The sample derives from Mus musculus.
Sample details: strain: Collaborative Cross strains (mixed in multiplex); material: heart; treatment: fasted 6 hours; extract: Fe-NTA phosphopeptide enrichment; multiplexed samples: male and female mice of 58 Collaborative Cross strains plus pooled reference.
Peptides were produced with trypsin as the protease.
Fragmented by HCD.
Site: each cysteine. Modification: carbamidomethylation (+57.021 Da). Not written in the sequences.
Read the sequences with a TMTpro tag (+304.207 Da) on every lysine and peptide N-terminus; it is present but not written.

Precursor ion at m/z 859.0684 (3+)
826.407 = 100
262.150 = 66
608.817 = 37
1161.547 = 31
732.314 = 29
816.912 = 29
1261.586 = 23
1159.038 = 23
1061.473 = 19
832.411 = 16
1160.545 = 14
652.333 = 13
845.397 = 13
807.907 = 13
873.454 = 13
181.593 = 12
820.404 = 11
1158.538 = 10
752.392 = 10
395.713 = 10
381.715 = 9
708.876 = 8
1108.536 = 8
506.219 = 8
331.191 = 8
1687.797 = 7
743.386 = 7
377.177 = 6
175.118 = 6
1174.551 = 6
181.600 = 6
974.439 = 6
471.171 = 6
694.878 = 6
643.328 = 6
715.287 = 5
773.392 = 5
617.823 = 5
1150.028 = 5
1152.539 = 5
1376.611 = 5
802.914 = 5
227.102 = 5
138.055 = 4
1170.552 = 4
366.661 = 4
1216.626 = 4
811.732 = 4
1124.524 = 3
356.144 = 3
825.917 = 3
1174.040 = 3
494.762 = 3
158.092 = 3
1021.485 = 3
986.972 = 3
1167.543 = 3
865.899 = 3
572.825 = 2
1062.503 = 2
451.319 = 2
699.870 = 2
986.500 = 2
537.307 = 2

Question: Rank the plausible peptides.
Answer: MS[Phospho]REPTLDSISELPEEDSR
Match confidence: 0.99

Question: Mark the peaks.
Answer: {"y(1)+ +R": 175.118, "y(2)+ +S": 262.150, "y(3)+ +D": 377.177, "y(4)+ +E": 506.219, "y(6)+ +PE": 732.314, "y(6)++": 366.661, "y(7)+ +L": 845.397, "y(8)+ +E": 974.439, "y(9)+ +S": 1061.473, "y(10)+ +I": 1174.551, "y(11)+ +S": 1261.586, "y(12)+ +D": 1376.611, "y(15)+ +PTL": 1687.797, "y(17)++ +RE": 986.972, "b(12)++": 865.899, "y(1)-NH3+": 158.092, "y(6)-NH3+": 715.287, "y(18)-H3PO4++": 1021.485, "b(3)-H3PO4++": 331.191, "b(4)-H3PO4++": 395.713, "b(6)-H3PO4++": 494.762, "b(8)-H3PO4+": 1216.626, "b(8)-H3PO4++": 608.817, "b(9)-H3PO4++": 652.333, "b(10)-H3PO4++": 708.876, "b(11)-H3PO4++": 752.392, "b(12)-H3PO4++": 816.912, "b(13)-H3PO4++": 873.454, "b(15)-H3PO4++": 986.500, "b(17)-H3PO4++": 1108.536, "p-H3PO4+++": 826.407, "int. EP": 227.102, "int. PEE": 356.144, "int. PEED": 471.171}